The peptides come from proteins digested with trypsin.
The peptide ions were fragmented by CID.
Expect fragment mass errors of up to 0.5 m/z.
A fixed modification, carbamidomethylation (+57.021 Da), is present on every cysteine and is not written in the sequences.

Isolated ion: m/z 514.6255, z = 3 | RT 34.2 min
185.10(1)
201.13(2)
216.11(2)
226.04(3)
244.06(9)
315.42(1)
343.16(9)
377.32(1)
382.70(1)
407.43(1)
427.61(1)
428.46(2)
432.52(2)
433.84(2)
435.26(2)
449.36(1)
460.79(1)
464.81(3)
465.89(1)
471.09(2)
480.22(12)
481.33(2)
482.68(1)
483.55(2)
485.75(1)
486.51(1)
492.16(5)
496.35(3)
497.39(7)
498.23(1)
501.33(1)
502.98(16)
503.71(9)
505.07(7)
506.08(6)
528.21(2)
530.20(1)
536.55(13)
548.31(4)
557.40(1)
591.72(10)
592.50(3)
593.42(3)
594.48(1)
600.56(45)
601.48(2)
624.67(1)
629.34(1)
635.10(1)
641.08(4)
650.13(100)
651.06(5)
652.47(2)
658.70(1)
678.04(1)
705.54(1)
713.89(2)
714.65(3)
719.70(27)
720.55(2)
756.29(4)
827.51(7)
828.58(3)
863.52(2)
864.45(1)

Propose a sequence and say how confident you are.
NEVQTDLIGGIKVR (almost certain, 99%)

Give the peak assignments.
428.46 = y8++, 536.55 = y10++, 600.56 = y11++, 650.13 = y12++, 714.65 = y13++, 244.06 = b2, 343.16 = b3, 497.39 = y4-H2O, 226.04 = b2-H2O, 591.72 = y11-H2O++ or y11-NH3++, 498.23 = y4-H2O isotope